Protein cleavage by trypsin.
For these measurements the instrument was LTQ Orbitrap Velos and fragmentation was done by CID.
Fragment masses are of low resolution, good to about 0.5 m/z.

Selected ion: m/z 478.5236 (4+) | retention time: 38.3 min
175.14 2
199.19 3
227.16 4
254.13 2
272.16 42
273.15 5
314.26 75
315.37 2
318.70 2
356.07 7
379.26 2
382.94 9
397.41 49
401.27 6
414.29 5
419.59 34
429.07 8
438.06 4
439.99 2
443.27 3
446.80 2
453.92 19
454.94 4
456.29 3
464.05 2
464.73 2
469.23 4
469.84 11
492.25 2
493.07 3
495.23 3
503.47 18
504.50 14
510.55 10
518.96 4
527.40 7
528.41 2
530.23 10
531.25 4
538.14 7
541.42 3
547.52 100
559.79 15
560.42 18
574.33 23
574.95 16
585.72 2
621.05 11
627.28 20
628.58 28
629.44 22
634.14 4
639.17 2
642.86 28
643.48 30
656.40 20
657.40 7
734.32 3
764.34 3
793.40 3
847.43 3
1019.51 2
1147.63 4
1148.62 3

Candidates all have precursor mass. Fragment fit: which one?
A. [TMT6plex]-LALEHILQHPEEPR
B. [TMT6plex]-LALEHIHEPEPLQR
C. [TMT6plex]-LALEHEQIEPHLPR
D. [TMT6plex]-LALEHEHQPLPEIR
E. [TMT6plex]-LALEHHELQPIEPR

The answer is A. Matched b and y ions stand at 27 for A, 11 for B, 13 for C, 15 for D and 14 for E.

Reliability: confident
Identified fragments: [(175.14, "y1"), (254.13, "y2-H2O"), (272.16, "y2"), (314.26, "y5++"), (382.94, "y6++"), (397.41, "b5++"), (401.27, "y3"), (414.29, "b2"), (419.59, "y10+++"), (429.07, "b9+++"), (446.80, "y7++"), (453.92, "b6++"), (503.47, "y8++"), (510.55, "b7++"), (527.40, "b3"), (528.41, "b3 M+1"), (530.23, "y4"), (531.25, "y4 M+1"), (547.52, "b12+++"), (559.79, "y9++"), (574.33, "b8++"), (627.28, "y5"), (628.58, "y10++"), (642.86, "b9++"), (656.40, "b4"), (657.40, "b4 M+1"), (764.34, "y6"), (793.40, "b5"), (1019.51, "b7"), (1147.63, "b8"), (1148.62, "b8 M+1")]